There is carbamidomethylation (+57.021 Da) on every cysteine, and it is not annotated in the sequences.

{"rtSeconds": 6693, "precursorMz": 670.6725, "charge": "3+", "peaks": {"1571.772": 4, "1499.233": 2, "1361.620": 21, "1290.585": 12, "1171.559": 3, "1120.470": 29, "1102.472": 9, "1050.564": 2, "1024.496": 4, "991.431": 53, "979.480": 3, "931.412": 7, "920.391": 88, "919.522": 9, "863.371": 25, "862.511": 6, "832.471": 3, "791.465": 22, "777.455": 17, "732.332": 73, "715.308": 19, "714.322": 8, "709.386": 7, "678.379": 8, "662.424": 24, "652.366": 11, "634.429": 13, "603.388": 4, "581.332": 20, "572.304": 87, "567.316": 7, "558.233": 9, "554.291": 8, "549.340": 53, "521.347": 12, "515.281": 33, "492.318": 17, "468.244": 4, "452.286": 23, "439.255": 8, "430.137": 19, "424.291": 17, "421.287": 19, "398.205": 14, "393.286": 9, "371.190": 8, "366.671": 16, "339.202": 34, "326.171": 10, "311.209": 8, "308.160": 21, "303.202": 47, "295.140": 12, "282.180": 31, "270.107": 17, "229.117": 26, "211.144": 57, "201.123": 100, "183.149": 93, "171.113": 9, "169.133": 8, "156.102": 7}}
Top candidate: EVPLPIAGIEAGMCGPDGVK (confident)
Modified residues: only the fixed ones | Chemical formula: C87H144N22O28S2 | Error: -0.3 ppm | Intensity explained: 81% | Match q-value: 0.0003 | Order taken from the database: E1-V2, P5-I6, P16-D17, G18-K20
Peak identities:
mz,ion
171.113,internal GI
183.149,internal PL-CO
201.123,a2
211.144,internal PL
229.117,b2
270.107,internal GPD
282.180,internal PIA
303.202,y3
308.160,b3-H2O
326.171,b3
339.202,internal PIAG
366.671,y7++
371.190,internal AGIE
430.137,internal CGPD
439.255,b4
452.286,internal PIAGI
492.318,internal PLPIA
515.281,y5
549.340,internal PLPIAG
554.291,y6-H2O
572.304,y6
581.332,internal PIAGIE
714.322,y7-H2O
715.308,y7-NH3
732.332,y7
777.455,b8
863.371,y8
920.391,y9
991.431,y10
1102.472,y11-H2O
1120.470,y11
1290.585,y13
1361.620,y14
1571.772,y16

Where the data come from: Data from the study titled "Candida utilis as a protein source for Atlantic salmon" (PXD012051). Organism: Salmo salar. Plasma diluted to 40 µg protein, in-solution trypsin digestion, ZipTip C18 cleanup; nanoLC on 50 cm Acclaim PepMap C18 coupled to Q Exactive, DDA top-10 HCD, label-free MS1 quantification with MaxQuant. Sample details: material: blood plasma. Digest: trypsin. Instrument of acquisition: Q Exactive.